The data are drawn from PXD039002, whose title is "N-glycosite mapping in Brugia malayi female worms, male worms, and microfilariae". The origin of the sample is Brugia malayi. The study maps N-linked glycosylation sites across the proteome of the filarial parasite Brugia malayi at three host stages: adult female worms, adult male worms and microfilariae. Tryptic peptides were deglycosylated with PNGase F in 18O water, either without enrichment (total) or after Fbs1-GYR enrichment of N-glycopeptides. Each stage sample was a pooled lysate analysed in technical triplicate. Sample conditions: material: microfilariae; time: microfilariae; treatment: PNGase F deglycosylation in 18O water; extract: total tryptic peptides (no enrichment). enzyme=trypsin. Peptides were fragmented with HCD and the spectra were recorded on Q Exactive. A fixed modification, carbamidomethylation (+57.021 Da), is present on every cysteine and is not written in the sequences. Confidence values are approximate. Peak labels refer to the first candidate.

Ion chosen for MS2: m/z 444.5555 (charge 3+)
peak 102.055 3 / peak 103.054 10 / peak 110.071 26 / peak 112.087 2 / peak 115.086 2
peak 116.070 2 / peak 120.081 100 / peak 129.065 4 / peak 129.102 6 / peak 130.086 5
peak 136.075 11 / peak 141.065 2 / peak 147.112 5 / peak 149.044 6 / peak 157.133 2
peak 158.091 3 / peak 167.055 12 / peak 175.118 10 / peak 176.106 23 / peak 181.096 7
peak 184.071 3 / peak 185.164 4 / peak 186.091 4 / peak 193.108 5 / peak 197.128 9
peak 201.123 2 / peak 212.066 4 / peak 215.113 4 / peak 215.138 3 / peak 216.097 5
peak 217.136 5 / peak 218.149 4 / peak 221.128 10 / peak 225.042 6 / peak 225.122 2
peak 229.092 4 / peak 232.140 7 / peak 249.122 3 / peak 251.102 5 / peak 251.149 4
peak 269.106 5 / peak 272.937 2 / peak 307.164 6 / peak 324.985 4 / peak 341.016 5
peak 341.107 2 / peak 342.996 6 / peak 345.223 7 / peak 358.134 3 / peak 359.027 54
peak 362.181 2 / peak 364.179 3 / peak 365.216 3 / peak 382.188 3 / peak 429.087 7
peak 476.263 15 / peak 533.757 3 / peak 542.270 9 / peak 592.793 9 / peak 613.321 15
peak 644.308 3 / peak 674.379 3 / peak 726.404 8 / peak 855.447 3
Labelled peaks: y1+ +R 175.118, y2+ +G 232.140, y3+ +I 345.223, y4+ +M 476.263, y5+ +H 613.321, y5++ 307.164, y6+ +L 726.404, y7+ +E 855.447, y9++ +NN 542.270, y10++ +T 592.793, b2+ +FT 249.122, y1-NH3+ 158.091, y2-NH3+ 215.113, y9-NH3++ 533.757, a2+ 221.128, internal TN 216.097, internal NN 229.092, internal LH 251.149, internal HM 269.106, internal NNE 358.134, internal LHM 382.188, imm(E) 102.055, imm(H) 110.071, imm(R-NH3) 112.087, imm(F) 120.081
Best candidate: FTNNELHMIGR
Confidence: near certain, 99%
Modified residues: none | Chemical formula: C57H90N18O17S | Calculated mass: 1330.6452 Da | Precursor error: -0.4 ppm | Cleavages seen: 9 of 10 | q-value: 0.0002 | Protein match: Bm8921 (Bm8921, A0A0J9XNK3) | Order taken from the database: none